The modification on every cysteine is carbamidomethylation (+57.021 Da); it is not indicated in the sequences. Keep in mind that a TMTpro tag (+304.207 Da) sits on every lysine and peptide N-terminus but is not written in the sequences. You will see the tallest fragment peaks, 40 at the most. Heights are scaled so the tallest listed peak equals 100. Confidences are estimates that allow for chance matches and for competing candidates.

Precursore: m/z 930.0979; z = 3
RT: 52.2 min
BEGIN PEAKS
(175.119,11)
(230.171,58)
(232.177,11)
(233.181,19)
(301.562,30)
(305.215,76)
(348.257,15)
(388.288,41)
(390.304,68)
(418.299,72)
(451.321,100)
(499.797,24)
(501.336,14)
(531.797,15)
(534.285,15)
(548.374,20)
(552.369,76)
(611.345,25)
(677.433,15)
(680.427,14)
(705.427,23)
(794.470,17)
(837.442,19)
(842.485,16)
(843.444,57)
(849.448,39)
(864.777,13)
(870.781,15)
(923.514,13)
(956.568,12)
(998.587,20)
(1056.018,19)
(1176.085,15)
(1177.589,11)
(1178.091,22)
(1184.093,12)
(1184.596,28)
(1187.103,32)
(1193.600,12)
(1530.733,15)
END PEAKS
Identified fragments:
m/z 451.32: y1
m/z 552.37: y2
m/z 680.43: y3
m/z 794.47: y4
m/z 923.51: y5
m/z 418.30: b1
m/z 531.80: b6 2+
m/z 501.34: b2-CH4SO
m/z 705.43: b4-CH4SO
m/z 842.49: b5-CH4SO
m/z 998.59: b6-CH4SO
m/z 390.30: a1
m/z 305.22: tag ion
First choice: IM[Oxidation]GFHRPGS[Phospho]GS[Phospho]EEENQTK
Probability correct: 0.90
Formula: C99[13C]14H182N28[15N]4O43P2S | Explained intensity: 46% | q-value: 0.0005 | Organism: Mus musculus | Measured neutral mass: 2787.272 Da

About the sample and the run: Derived from Mus musculus. Conditions of this sample: material: brain. Protease used: trypsin. Fragmentation was carried out by HCD, with Q Exactive HF as the instrument.